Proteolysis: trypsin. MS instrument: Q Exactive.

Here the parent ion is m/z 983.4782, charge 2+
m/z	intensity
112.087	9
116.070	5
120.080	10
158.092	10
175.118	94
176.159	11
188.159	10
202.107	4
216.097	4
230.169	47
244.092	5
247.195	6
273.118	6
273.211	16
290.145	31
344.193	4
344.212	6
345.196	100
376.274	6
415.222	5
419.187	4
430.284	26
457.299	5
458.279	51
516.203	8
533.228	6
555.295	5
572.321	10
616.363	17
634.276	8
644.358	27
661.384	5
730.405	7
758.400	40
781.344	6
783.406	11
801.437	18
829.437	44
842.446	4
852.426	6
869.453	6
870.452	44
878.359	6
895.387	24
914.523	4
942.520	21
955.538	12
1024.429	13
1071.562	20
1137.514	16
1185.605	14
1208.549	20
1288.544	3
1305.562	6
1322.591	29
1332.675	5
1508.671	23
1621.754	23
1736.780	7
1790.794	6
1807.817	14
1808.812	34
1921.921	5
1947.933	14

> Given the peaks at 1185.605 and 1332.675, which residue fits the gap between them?
The distance between the peaks is 147.070, which fits the residue mass of phenylalanine (F), 147.068.

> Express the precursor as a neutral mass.
M = (m/z − 1.00728) × 2 = 1964.942 Da.

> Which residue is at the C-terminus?
Arginine (R).

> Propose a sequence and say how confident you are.
1) [+229.1629]-DLWNALENFTNEDR | 0.99

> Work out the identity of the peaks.
mz,ion
345.196,b1
175.118,y1
458.279,b2
230.169,intact tag
829.437,b5
758.400,b4
290.145,y2
1322.591,y11
644.358,b3
430.284,a2
895.387,y7
1508.671,y12
1621.754,y13
942.520,b6
1071.562,b7
1208.549,y10
801.437,a5
616.363,a3
1137.514,y9
1185.605,b8
1024.429,y8
158.092,y1-17
120.080,Imm-F
112.087,Imm-R-17
634.276,y5
516.203,y4-17
730.405,a4
273.118,y2-17
781.344,y6
1305.562,y11-17
533.228,y4
878.359,y7-17
244.092,internal EN
1332.675,b9
914.523,a6
419.187,y3
216.097,internal TN

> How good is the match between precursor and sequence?
The theoretical value, m/z 983.4788, yields a relative error of -0.6 ppm.

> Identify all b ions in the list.
b1, b2, b3, b4, b5, b6, b7, b8 and b9.

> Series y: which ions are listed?
y1, y2, y3, y4, y5, y6, y7, y8, y9, y10, y11, y12 and y13.